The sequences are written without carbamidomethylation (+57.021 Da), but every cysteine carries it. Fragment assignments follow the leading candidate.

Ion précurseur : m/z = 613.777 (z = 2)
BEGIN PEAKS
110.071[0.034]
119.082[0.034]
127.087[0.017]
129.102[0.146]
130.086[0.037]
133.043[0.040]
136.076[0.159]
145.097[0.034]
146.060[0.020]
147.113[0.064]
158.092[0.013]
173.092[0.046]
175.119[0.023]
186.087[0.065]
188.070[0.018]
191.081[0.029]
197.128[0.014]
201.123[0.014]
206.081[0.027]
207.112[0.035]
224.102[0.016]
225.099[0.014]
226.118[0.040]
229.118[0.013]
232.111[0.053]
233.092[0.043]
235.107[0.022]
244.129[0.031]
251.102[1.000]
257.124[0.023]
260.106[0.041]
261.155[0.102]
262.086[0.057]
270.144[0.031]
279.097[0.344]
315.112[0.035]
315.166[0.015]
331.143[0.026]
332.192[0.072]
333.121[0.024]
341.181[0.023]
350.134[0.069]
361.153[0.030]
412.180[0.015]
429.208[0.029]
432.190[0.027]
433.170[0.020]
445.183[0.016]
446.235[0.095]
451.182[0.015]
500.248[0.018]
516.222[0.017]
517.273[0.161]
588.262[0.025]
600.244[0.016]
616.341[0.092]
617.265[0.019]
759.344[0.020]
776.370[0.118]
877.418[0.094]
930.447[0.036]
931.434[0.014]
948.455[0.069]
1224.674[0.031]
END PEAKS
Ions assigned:
* 147.113 = y1+ +K
* 261.155 = y2+ +N
* 332.192 = y3+ +A
* 446.235 = y4+ +N
* 517.273 = y5+ +A
* 616.341 = y6+ +V
* 776.370 = y7+ +C
* 877.418 = y8+ +T
* 948.455 = y9+ +A
* 279.097 = b2+ +DY
* 350.134 = b3+ +A
* 451.182 = b4+ +T
* 129.102 = y1-H2O+
* 130.086 = y1-NH3+
* 244.129 = y2-NH3+
* 315.166 = y3-NH3+
* 429.208 = y4-NH3+
* 500.248 = y5-NH3+
* 759.344 = y7-NH3+
* 930.447 = y9-H2O+
* 931.434 = y9-NH3+
* 433.170 = b4-H2O+
* 251.102 = a2+
* 145.097 = AT-CO internal
* 158.092 = AN-CO internal
* 173.092 = AT internal
* 186.087 = AN internal
* 207.112 = YA-CO internal
* 232.111 = CV-CO internal
* 235.107 = YA internal
* 257.124 = ANA internal
* 260.106 = CV internal
* 262.086 = TC internal
* 315.112 = ATC-H2O internal
* 331.143 = CVA internal
* 333.121 = ATC internal
* 361.153 = TCV internal
* 432.190 = ATCV internal
* 445.183 = CVAN internal
* 133.043 = imm. C(cam)
* 136.076 = imm. Y
Call: DYATCVANANK, very high, 99%
Mods: only the fixed ones
Monoisotopic mass: 1225.5397 Da
Bonds covered: 9 of 10
Source protein: DnaJ homolog subfamily C member 3 (LOC118262913, A0A9R0EFZ4)
Protein positions: 279-289
Organism: Spodoptera frugiperda
Order not shown by the fragments: D1-Y2

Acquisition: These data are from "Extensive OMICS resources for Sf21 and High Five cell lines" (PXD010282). The study covers Spodoptera frugiperda and Trichoplusia ni. Conditions of this sample: strain: Sf21; material: cells; extract: tryptic peptides, high pH reversed-phase prefractionated; method: MaxQuant Andromeda peak list, HCD FTMS. Digestion of the proteins employed trypsin. The peak lists were processed by MaxQuant, which moves fragments of known charge to their 1+ m/z.